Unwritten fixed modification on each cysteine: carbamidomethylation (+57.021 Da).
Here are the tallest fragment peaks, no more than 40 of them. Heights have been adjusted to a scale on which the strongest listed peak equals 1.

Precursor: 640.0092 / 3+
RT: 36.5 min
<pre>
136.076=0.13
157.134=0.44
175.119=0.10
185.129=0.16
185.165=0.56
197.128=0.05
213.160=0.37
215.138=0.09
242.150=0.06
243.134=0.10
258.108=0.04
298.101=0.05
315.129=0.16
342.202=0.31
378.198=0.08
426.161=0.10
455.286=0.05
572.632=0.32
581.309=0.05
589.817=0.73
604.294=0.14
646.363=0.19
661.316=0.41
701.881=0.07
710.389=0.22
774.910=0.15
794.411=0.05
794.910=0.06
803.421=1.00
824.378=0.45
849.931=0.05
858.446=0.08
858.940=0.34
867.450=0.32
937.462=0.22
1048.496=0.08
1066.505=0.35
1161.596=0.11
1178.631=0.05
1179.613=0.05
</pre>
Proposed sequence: ALQGEQLPLYASTTNRR
Reliability: probable
Mods: none
Precursor mass error: -0.5 ppm
Share of listed intensity explained: 54%
Bonds covered: 7 of 16
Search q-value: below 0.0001
Protein's organism: Frankia alni
Neutral mass: 1917.006 Da
Order taken from the database: A1-L2, P8-R16
Marked peaks:
| m/z | ion |
|---|---|
| 136.076 | immonium Y |
| 157.134 | a2 |
| 175.119 | y1 |
| 185.129 | b2 |
| 242.150 | LQ internal |
| 258.108 | EQ internal |
| 315.129 | QGE internal |
| 581.309 | y10-NH3 2+ |
| 589.817 | y10 2+ |
| 646.363 | y11 2+ |
| 701.881 | y12-NH3 2+ |
| 710.389 | y12 2+ |
| 774.910 | y13 2+ |
| 794.411 | y14-H2O 2+ |
| 794.910 | y14-NH3 2+ |
| 803.421 | y14 2+ |
| 858.446 | y15-H2O 2+ |
| 858.940 | y15-NH3 2+ |
| 867.450 | y15 2+ |
| 1161.596 | y10-NH3 |
| 1178.631 | y10 |
Probably co-isolated: VIEIYGPESSGK (2+), giving b2 213.160, b3 342.202, y4 378.198, b4 455.286, y6 604.294, y7 661.316, y8 824.378, y9 937.462, y10 1066.505

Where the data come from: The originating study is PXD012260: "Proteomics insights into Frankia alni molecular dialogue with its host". Sample source (organism): Frankia alni ACN14a. Sample conditions: strain: ACN14a. Enzymatic digestion was performed using trypsin. Mass spectrometer: Q Exactive.